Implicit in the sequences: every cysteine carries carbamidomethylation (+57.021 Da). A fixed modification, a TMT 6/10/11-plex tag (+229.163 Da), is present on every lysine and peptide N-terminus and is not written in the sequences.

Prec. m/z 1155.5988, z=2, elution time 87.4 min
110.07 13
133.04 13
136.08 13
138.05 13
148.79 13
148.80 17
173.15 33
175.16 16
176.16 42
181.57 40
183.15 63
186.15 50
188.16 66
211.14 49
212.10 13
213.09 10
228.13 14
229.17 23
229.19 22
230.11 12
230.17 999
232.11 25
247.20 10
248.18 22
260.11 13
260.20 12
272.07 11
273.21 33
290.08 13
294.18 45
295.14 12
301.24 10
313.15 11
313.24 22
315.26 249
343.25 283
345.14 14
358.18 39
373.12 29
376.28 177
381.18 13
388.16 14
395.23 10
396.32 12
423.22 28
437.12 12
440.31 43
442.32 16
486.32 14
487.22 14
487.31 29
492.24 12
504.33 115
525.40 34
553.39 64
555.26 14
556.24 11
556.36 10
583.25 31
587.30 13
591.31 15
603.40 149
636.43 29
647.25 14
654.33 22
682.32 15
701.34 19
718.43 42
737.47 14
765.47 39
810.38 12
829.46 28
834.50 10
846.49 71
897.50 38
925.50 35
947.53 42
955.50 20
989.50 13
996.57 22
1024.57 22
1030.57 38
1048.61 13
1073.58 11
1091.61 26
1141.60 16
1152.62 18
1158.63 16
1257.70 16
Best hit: LPLM[Oxidation]ECVQM[Oxidation]TQDVQK
Conf.: 99%
Close rivals: n/a
Mods: oxidation on M4 and oxidation on M9
Calculated monoisotopic mass: 2309.1835 Da
Precursor error: -0.2 ppm
Explained intensity: 69%
Backbone bonds with an ion: 11 of 14
From protein: ATP-dependent 6-phosphofructokinase, platelet type (Pfkp, Q9WUA3)
Taxon: Mus musculus
Measured neutral mass: 2309.183 Da
Order not shown by the fragments: M4-E5, V7-M9
Assignments: {"tag ion": 230.17, "b1": 343.25, "a1": 315.26, "y1": 376.28, "y3": 603.40, "y2": 504.33, "y5": 846.49, "b3": 553.39, "b2": 440.31, "y4": 718.43, "y6": 947.53, "b5-CH4SO": 765.47, "internal PLM[Oxidation]": 358.18, "y7-CH4SO": 1030.57, "b6-CH4SO": 925.50, "a3": 525.40, "y2-NH3": 487.31, "b4-CH4SO": 636.43, "b5": 829.46, "b7-CH4SO": 1024.57, "b8-CH4SO": 1152.62, "y8-CH4SO": 1158.63, "y9-CH4SO": 1257.70, "internal CVQ": 388.16, "internal PLM[Oxidation]E": 487.22, "internal PLM[Oxidation]EC": 647.25, "y2-H2O": 486.32, "internal TQD": 345.14, "imm C(cam)": 133.04, "b6": 989.50, "internal M[Oxidation]EC": 437.12}

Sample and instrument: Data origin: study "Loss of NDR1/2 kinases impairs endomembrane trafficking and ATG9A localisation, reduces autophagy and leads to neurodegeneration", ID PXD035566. organism=Mus musculus. The sample: strain: C57BL/6J background; material: hippocampus; time: postnatal day 20; extract: total proteome (phospho-enrichment flow-through), high-pH reversed-phase fraction; tmt mix: 5 control and 5 Ndr1/2 double knockout hippocampi; fraction: high-pH fraction 4. Proteins were cut into peptides with trypsin. Instrument and fragmentation method: Orbitrap Eclipse, HCD.